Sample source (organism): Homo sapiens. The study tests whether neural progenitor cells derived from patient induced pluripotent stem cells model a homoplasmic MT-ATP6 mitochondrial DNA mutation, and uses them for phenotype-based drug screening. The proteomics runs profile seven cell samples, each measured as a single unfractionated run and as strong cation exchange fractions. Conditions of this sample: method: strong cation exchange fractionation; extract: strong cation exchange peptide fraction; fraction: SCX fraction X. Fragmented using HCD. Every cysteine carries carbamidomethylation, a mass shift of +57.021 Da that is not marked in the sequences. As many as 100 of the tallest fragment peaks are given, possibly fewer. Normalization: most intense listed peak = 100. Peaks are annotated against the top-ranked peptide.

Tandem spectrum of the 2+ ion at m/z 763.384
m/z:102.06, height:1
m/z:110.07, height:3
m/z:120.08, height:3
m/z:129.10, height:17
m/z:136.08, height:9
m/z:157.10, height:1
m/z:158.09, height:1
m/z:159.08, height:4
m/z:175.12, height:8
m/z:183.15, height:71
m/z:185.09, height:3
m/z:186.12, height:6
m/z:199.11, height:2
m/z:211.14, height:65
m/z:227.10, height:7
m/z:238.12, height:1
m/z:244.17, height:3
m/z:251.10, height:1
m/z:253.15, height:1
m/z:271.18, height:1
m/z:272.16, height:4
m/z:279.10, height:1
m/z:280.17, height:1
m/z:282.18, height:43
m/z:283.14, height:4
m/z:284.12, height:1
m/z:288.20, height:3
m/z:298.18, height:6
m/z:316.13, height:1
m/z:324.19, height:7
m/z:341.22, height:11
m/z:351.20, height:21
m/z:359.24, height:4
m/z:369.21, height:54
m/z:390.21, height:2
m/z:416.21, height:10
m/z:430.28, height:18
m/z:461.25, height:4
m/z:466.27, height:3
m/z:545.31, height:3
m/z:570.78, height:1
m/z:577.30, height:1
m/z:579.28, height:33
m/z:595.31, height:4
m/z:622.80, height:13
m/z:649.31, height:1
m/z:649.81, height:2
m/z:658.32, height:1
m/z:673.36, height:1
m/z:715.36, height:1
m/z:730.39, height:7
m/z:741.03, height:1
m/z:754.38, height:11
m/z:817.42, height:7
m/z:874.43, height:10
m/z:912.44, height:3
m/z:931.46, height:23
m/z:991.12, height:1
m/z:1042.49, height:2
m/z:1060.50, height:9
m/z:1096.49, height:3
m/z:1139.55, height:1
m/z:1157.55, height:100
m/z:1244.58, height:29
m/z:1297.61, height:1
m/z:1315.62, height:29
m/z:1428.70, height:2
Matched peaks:
102.06 → E immonium
157.10 → internal-SP-CO
158.09 → y1-NH3
159.08 → internal-AS
175.12 → y1
183.15 → a2
185.09 → internal-SP
199.11 → internal-PE-CO
211.14 → b2
227.10 → internal-PE
271.18 → y2-NH3
272.16 → internal-LAS
282.18 → b3
284.12 → internal-PEG
288.20 → y2
341.22 → a4
351.20 → b4-H2O
359.24 → y3
369.21 → b4
430.28 → y4
466.27 → b5
545.31 → y5
577.30 → b6-H2O
579.28 → y12^2
595.31 → b6
622.80 → y13^2
649.31 → y14-H2O^2
649.81 → y14-H2O^2 isotope
658.32 → y14^2
673.36 → y6
730.39 → y7
754.38 → precursor-H2O^2
817.42 → y8
874.43 → y9
931.46 → y10
1042.49 → y11-H2O
1060.50 → y11
1096.49 → b12
1139.55 → y12-H2O
1157.55 → y12
1244.58 → y13
1297.61 → y14-H2O
1315.62 → y14
1428.70 → y15
Peptide matches:
#1 PLASPEGGSGQDAALR (very high, 99%)
PTMs: none; Calculated monoisotopic mass: 1524.7532 Da; Matched intensity: 88%; Backbone bonds with an ion: 15 of 15; Neutral mass: 1524.753 Da; Stretches of unproven order: none